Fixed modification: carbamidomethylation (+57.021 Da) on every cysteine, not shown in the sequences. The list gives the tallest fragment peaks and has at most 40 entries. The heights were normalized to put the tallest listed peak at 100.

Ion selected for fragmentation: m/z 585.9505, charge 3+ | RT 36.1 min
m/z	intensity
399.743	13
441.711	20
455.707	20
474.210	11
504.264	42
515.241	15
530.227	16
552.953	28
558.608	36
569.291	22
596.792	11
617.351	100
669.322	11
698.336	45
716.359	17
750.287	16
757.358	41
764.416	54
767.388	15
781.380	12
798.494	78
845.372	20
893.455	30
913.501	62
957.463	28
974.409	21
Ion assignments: {"617.351": "y5", "764.416": "y6", "698.336": "b6-18", "504.264": "y4", "757.358": "y12^2+", "893.455": "y7", "569.291": "b5-18", "974.409": "b8-18", "845.372": "b7-18"}
Hits:
- ELSKEEM[Oxidation]EFLDEIK (0.90)
Modifications: oxidation on M7 | Theoretical neutral mass: 1754.8284 Da | Mass error: +0.7 ppm | Share of listed intensity explained: 48% | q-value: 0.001 | Neutral mass: 1754.830 Da

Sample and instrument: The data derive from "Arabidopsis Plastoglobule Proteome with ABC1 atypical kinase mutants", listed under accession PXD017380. The sample was prepared from Arabidopsis thaliana. The sample: strain: Col-0; time: 2.5 weeks growth; medium: soil, 16 hour photoperiod. The proteins had been digested by trypsin. The mass spectrometer was Q Exactive.